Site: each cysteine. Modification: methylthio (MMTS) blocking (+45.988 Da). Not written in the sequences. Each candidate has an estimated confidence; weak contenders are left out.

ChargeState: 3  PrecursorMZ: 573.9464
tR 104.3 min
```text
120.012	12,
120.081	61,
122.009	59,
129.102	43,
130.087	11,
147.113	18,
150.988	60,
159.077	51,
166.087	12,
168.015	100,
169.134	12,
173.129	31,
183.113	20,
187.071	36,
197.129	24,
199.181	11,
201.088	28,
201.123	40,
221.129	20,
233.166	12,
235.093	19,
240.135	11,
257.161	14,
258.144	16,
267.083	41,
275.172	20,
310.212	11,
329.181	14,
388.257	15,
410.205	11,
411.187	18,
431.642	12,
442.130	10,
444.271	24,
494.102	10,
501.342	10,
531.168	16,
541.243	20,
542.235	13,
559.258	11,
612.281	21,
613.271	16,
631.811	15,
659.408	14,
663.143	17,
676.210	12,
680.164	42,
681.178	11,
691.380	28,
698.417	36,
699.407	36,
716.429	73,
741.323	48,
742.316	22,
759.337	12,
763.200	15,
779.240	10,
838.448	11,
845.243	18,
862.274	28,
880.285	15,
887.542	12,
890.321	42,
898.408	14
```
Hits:
* (-17.03)-QVAEMAECIGSALIQK (confidence 0.99)
Mods: cyclisation to pyroglutamate on the N-terminus | Formula: C72H122N18O24S3 | Matched intensity: 27% | Cleavages seen: 10 of 15 | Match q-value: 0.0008 | Protein: Long-chain-fatty-acid--CoA ligase 1 (Acsl1, P18163) | Precursor neutral mass: 1718.817 Da
Fragment matches: 129.102 = y1-H2O | 130.087 = y1-NH3 | 147.113 = y1 | 183.113 = a2 | 257.161 = y2-H2O | 258.144 = y2-NH3 | 275.172 = y2 | 329.181 = IGSA internal | 388.257 = y3 | 411.187 = b4 | 501.342 = y4 | 542.235 = b5 | 613.271 = b6 | 659.408 = y6 | 698.417 = y7-H2O | 699.407 = y7-NH3 | 716.429 = y7 | 742.316 = b7

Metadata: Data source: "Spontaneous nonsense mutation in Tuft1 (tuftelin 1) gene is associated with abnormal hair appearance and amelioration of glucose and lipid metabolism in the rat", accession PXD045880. The sample under study is from Rattus norvegicus. Sample conditions: strain: BXH6 recombinant inbred; material: liver; genotype: wild type. The proteins were cleaved with trypsin. Instrument: Orbitrap Exploris 480, HCD.